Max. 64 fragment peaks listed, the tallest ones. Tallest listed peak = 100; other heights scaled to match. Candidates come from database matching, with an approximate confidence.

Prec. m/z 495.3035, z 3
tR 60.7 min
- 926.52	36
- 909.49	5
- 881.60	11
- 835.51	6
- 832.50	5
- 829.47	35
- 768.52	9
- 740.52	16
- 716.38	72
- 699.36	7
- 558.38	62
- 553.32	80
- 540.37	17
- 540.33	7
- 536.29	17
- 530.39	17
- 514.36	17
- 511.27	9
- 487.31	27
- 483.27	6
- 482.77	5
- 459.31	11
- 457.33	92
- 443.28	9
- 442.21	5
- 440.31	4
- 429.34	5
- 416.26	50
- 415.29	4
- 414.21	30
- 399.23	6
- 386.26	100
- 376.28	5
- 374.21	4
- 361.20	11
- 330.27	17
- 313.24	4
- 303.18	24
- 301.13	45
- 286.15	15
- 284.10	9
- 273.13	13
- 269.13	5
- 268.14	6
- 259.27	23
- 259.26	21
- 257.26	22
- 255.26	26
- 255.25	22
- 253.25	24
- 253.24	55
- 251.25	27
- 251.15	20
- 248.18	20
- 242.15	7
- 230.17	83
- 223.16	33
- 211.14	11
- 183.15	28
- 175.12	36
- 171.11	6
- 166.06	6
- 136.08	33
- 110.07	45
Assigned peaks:
m/z 175.12: y1
m/z 303.18: y2
m/z 416.26: y3
m/z 553.32: y4
m/z 716.38: y5
m/z 829.47: y6
m/z 926.52: y7
m/z 457.33: b2
m/z 558.38: b3
m/z 768.52: b5
m/z 286.15: y2-NH3
m/z 399.23: y3-NH3
m/z 536.29: y4-NH3
m/z 699.36: y5-NH3
m/z 909.49: y7-NH3
m/z 440.31: b2-NH3
m/z 540.37: b3-H2O
m/z 429.34: a2
m/z 530.39: a3
m/z 740.52: a5
m/z 183.15: int. PL-CO
m/z 211.14: int. PL
m/z 223.16: int. HI-CO
m/z 242.15: int. IQ
m/z 251.15: int. HI
m/z 273.13: int. YH-CO
m/z 301.13: int. YH
m/z 374.21: int. PLY
m/z 414.21: int. LYH
m/z 459.31: int. K(tmt)T
m/z 511.27: int. PLYH
m/z 110.07: immonium H
m/z 136.08: immonium Y
m/z 230.17: cleaved tag
Sequences that fit:
  VK(tmt)TPLYHIQR (very strong)
Mods: a TMT 6/10/11-plex tag on K2; Cleavages seen: 8 of 9; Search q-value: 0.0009

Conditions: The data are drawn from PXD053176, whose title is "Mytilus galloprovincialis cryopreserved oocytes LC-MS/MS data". The sample was taken from Mytilus galloprovincialis. The peptides result from digestion with trypsin. Recorded on LTQ Orbitrap Elite.